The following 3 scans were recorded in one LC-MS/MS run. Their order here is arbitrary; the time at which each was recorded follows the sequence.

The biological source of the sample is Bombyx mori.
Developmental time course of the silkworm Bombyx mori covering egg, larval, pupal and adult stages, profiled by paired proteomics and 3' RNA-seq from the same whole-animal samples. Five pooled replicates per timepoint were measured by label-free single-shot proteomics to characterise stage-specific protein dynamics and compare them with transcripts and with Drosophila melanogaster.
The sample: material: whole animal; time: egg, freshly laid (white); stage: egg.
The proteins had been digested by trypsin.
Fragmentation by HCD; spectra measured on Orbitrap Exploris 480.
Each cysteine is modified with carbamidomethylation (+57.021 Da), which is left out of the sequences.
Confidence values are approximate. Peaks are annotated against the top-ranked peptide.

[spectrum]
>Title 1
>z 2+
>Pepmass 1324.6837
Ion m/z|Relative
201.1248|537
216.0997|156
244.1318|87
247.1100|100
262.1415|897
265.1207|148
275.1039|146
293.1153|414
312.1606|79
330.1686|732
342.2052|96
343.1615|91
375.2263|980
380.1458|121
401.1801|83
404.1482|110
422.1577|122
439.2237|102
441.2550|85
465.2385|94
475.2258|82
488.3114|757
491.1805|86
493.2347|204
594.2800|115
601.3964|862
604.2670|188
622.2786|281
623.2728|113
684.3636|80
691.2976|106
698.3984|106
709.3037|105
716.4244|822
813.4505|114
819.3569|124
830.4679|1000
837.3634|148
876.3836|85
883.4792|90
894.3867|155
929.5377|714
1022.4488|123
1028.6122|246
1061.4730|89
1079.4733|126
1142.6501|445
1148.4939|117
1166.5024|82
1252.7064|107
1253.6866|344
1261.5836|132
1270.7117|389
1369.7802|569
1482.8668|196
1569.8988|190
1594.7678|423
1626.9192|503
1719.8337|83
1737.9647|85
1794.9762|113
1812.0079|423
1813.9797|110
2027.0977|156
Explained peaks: 262.1415 -> y2 | 375.2263 -> y3 | 488.3114 -> y4 | 601.3964 -> y5 | 716.4244 -> y6 | 830.4679 -> y7 | 929.5377 -> y8 | 1028.6122 -> y9 | 1142.6501 -> y10 | 1270.7117 -> y11 | 1369.7802 -> y12 | 1482.8668 -> y13 | 1569.8988 -> y14 | 1626.9192 -> y15 | 1812.0079 -> y17 | 2027.0977 -> y19 | 201.1248 -> b2 | 330.1686 -> b3 | 493.2347 -> b4 | 622.2786 -> b5 | 709.3037 -> b6 | 837.3634 -> b7 | 894.3867 -> b8 | 1022.4488 -> b9 | 1079.4733 -> b10 | 1166.5024 -> b11 | 1719.8337 -> b16 | 244.1318 -> y2-18 | 1252.7064 -> y11-18 | 1253.6866 -> y11-17 | 1737.9647 -> y16-17 | 1794.9762 -> y17-17 | 312.1606 -> b3-18 | 475.2258 -> b4-18 | 604.2670 -> b5-18 | 691.2976 -> b6-18 | 819.3569 -> b7-18 | 876.3836 -> b8-18 | 1148.4939 -> b11-18 | 1261.5836 -> b12-18 | 465.2385 -> a4 | 594.2800 -> a5 | 216.0997 -> int SQ | 265.1207 -> int EY-28 | 275.1039 -> int EY-18 | 293.1153 -> int EY | 342.2052 -> int N(deam)LI | 343.1615 -> int NN(deam)L | 380.1458 -> int YES | 401.1801 -> int SQGQ | 404.1482 -> int EYE-18 | 422.1577 -> int EYE
Leading candidate: SLEYESQGQGSIVQNVVNN(deam)LIIDK 0.98
Elution time: 108.2 minutes

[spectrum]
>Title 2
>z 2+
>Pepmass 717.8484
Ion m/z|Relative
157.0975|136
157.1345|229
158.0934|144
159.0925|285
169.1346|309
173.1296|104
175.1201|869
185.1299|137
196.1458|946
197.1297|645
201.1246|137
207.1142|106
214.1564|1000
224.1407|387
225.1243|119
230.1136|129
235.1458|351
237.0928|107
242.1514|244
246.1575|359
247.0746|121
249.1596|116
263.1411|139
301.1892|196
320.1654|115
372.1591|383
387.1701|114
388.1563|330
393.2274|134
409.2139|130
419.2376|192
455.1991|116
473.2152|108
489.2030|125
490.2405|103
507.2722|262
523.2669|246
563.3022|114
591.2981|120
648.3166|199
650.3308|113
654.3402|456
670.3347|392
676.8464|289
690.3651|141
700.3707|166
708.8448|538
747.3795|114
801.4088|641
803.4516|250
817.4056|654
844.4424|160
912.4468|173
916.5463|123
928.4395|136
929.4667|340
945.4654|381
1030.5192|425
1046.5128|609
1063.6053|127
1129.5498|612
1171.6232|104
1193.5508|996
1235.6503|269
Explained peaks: 175.1201 -> y1 | 246.1575 -> y2 | 393.2274 -> y3 | 507.2722 -> y4 | 654.3402 -> y5 | 801.4088 -> y6 | 929.4667 -> y7 | 1030.5192 -> y8 | 1193.5508 -> y9 | 242.1514 -> b2 | 158.0934 -> y1-17 | 490.2405 -> y4-17 | 912.4468 -> y7-17 | 224.1407 -> b2-18 | 225.1243 -> b2-17 | 387.1701 -> b3-18 | 388.1563 -> b3-17 | 489.2030 -> b4-17 | 214.1564 -> a2 | 708.8448 -> parent-18(2+) | 230.1136 -> int TQ
Leading candidate: QIM(diox)TQFFNFAR 0.90
Elution time: 101.6 minutes

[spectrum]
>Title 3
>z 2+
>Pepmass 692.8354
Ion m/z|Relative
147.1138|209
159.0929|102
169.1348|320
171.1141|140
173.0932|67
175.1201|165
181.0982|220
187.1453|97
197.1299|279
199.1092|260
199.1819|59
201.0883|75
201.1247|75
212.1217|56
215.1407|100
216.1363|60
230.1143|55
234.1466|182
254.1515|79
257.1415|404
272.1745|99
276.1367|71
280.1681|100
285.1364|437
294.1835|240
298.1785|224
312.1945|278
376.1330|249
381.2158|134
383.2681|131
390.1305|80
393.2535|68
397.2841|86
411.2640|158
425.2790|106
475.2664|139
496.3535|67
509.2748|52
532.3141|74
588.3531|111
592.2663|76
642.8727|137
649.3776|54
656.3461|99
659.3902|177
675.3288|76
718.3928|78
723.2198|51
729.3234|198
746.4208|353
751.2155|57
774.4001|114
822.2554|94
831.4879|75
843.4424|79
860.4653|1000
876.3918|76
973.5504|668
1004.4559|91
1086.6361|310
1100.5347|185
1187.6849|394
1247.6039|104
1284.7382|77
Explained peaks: 147.1138 -> y1 | 234.1466 -> y2 | 381.2158 -> y3 | 509.2748 -> y4 | 656.3461 -> y5 | 1100.5347 -> y9 | 1247.6039 -> y10 | 285.1364 -> b2 | 729.3234 -> b6 | 876.3918 -> b7 | 1004.4559 -> b8 | 216.1363 -> y2-18 | 257.1415 -> a2
Leading candidate: HFTDLDFQFSK 0.99
Elution time: 86.6 minutes